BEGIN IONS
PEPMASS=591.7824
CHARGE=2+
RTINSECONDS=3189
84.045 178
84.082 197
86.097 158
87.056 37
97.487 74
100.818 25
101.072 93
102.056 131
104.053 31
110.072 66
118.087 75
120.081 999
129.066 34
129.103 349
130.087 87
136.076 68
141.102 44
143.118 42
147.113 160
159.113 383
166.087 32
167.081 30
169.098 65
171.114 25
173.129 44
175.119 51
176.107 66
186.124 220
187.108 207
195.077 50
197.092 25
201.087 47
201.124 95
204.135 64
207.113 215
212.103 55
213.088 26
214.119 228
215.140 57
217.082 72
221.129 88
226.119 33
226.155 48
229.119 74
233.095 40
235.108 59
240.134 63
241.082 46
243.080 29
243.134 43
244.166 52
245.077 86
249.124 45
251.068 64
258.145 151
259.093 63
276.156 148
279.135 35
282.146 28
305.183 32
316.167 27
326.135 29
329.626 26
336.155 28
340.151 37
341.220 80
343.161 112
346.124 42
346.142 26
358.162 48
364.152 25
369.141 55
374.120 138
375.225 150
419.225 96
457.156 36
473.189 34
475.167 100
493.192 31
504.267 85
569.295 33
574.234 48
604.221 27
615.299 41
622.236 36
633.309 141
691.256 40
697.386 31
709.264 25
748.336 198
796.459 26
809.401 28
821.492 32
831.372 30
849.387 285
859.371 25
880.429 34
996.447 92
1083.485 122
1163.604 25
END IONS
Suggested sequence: VSFTN(deam)EEVEK
Confidence in the match: 0.99
Modifications: deamidation on N5; Calculated mass: 1181.5452 Da; Precursor mass error: +4.3 ppm; Bonds covered: 9 of 9; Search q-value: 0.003
Ion assignments: 84.045 = immonium E-H2O, 84.082 = immonium K-NH3, 102.056 = immonium E, 120.081 = immonium F, 129.103 = y1-H2O, 130.087 = y1-NH3, 147.113 = y1, 159.113 = a2, 169.098 = b2-H2O, 187.108 = b2, 258.145 = y2-H2O, 276.156 = y2, 316.167 = b3-H2O, 336.155 = internal SFT, 340.151 = internal EEV-H2O, 346.124 = internal TN(deam)E, 346.142 = internal FTN(deam)-H2O, 358.162 = internal EEV, 364.152 = internal FTN(deam), 374.120 = internal N(deam)EE, 375.225 = y3, 473.189 = internal N(deam)EEV, 475.167 = internal TN(deam)EE, 493.192 = internal FTN(deam)E, 504.267 = y4, 615.299 = y5-H2O, 633.309 = y5, 748.336 = y6, 831.372 = y7-H2O, 849.387 = y7, 996.447 = y8, 1083.485 = y9

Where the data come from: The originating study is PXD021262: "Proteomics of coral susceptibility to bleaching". Conditions of this sample: organism: Montipora capitata; material: coral tissue and skeletal matrix. Peptides were generated by digestion with trypsin. The spectra come from Q Exactive, and fragmentation was by HCD.